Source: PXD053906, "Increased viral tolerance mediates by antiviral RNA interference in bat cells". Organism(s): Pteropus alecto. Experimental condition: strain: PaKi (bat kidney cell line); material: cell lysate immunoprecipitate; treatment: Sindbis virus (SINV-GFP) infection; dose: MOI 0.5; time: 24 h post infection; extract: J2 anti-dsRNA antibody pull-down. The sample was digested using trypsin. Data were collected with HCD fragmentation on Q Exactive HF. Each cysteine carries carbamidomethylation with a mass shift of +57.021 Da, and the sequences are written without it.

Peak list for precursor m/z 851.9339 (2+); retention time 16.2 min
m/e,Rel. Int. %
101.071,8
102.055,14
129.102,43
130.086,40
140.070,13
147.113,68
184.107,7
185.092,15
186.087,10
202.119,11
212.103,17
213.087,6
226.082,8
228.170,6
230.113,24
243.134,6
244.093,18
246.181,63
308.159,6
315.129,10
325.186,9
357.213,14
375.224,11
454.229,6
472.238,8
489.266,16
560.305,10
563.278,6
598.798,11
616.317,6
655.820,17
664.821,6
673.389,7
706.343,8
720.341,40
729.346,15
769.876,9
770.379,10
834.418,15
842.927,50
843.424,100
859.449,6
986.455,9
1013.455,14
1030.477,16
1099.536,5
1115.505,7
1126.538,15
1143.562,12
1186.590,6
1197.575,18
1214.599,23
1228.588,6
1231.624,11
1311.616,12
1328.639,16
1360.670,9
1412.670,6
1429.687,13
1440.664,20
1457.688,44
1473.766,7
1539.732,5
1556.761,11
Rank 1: QTLESERGELANEVK
Posterior probability: 99%
Could also be: nothing close
Formula: C70H119N21O28
Backbone bonds with an ion: 10 of 14
From protein: Myosin-9 (PAL_GLEAN10015410, L5KG11)
Residues: 1241-1255
Taxon: Pteropus alecto
Peaks accounted for:
- a1+, 101.07
- imm(E), 102.06
- y1-H2O+, 129.10
- y1-NH3+, 130.09
- y1+, 147.11
- int AN, 186.09
- a2+, 202.12
- b2-H2O+, 212.10
- b2-NH3+, 213.09
- int NE-H2O, 226.08
- y2-H2O+, 228.17
- b2+, 230.11
- int LE, 243.13
- int NE, 244.09
- y2+, 246.18
- int ANE, 315.13
- b3-H2O+, 325.19
- y3-H2O+, 357.21
- y3+, 375.22
- b4-H2O+, 454.23
- b4+, 472.24
- y4+, 489.27
- y5+, 560.31
- b10-H2O++, 563.28
- b11-H2O++, 598.80
- y11++, 616.32
- b12-H2O++, 655.82
- b12++, 664.82
- y6+, 673.39
- b13-H2O++, 720.34
- b13++, 729.35
- b14-H2O++, 769.88
- b14-H2O++ iso1, 770.38
- precursor-H2O++, 842.93
- precursor-NH3++, 843.42
- y8+, 859.45
- b9-NH3+, 1013.46
- b9+, 1030.48
- b10-NH3+, 1126.54
- b10+, 1143.56
- b11-NH3+, 1197.58
- b11+, 1214.60
- y11+, 1231.62
- b12-NH3+, 1311.62
- b12+, 1328.64
- y12+, 1360.67
- a13+, 1429.69
- b13-NH3+, 1440.66
- b13+, 1457.69
- y13+, 1473.77
- b14-NH3+, 1539.73
- b14+, 1556.76